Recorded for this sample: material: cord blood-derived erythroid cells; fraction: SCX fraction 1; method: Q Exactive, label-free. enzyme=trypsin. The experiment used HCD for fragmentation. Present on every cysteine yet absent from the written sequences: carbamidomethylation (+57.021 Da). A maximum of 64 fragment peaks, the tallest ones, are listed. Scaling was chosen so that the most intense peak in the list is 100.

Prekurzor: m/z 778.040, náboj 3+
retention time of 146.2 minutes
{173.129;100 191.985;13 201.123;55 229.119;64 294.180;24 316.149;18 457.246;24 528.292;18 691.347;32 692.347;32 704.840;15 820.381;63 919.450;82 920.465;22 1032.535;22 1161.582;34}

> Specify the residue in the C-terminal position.
That is lysine (K).

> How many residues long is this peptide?
Peptide length = 20 residues.

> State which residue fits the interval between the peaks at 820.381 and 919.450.
The interval measures 99.069 and matches valine (V), residue mass 99.068.

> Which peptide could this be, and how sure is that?
1. TVDLQDAEEAVELVQ(deam)YAYFK: 90%

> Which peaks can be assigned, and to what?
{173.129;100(a2) 191.985;13(?) 201.123;55(b2) 229.119;64(int(DL)) 294.180;24(y2) 316.149;18(b3) 457.246;24(y3) 528.292;18(y4) 691.347;32(y5) 692.347;32(?) 704.840;15(?) 820.381;63(y6) 919.450;82(y7) 920.465;22(?) 1032.535;22(y8) 1161.582;34(y9)}